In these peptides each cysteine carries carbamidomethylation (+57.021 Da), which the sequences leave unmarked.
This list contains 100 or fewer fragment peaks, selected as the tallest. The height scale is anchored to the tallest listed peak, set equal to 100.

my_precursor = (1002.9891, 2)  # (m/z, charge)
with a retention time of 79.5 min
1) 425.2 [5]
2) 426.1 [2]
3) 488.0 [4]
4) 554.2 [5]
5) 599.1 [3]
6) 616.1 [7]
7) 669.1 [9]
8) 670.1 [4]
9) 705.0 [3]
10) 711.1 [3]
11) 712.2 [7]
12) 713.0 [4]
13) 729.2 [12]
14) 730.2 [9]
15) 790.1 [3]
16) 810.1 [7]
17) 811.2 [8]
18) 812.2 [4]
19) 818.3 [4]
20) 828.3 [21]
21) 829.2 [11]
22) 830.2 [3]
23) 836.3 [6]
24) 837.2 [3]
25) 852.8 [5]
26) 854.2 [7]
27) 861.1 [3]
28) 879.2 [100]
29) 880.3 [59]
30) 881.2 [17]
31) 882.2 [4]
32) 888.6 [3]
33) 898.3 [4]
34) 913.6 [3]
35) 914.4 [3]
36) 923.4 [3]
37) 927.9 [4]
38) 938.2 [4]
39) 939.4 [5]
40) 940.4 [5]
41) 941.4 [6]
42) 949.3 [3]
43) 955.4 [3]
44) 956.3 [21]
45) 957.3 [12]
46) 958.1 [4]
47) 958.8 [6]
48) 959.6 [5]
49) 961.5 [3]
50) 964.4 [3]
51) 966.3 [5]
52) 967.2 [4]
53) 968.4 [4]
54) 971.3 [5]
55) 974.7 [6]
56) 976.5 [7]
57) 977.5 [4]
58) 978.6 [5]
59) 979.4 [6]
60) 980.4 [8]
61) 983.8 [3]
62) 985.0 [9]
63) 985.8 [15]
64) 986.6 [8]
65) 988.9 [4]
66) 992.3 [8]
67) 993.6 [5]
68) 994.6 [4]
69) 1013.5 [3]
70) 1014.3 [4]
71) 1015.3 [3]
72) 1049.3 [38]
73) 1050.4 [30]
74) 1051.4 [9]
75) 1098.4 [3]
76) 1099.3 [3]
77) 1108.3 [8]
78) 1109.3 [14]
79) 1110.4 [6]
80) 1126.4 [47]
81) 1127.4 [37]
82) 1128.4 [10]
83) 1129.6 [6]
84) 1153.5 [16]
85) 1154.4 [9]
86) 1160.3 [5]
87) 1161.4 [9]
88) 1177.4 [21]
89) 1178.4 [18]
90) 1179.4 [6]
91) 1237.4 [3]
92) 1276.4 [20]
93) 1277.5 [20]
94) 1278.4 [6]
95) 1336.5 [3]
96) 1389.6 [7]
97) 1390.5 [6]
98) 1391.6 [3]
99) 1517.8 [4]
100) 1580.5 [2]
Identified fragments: 425.2 = y3 +YSR, 554.2 = y4 +E, 669.1 = y5 +D, 879.2 = y7 +PI, 992.3 = y8 +L, 1049.3 = y9 +G, 1177.4 = y10 +Q, 1276.4 = y11 +V, 1389.6 = y12 +I, 488.0 = b4, 616.1 = b5 +Q, 729.2 = b6 +I, 828.3 = b7 +V, 956.3 = b8 +Q, 1013.5 = b9 +G, 1126.4 = b10 +L, 1336.5 = b12 +PI, 1580.5 = b14 +DE, 599.1 = b5-NH3, 711.1 = b6-H2O, 712.2 = b6-NH3, 811.2 = b7-NH3, 939.4 = b8-NH3, 1108.3 = b10-H2O, 1109.3 = b10-NH3, 1098.4 = a10, 670.1 = y5 iso1, 812.2 = b7-NH3 iso1, 829.2 = b7 iso1, 880.3 = y7 iso1, 957.3 = b8 iso1, 1050.4 = y9 iso1, 1110.4 = b10-NH3 iso1, 1127.4 = b10 iso1, 1178.4 = y10 iso1, 1390.5 = y12 iso1
Best candidate: N(+0.98)GEWQIVQGLPIDEYSR [90%]
Modified residues: deamidation on N1
Formula: C89H133N23O30
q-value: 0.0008

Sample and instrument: Enzyme used for proteolysis: trypsin. Fragmentation technique: CID. MS2 resolution: low (0.5 m/z tolerance).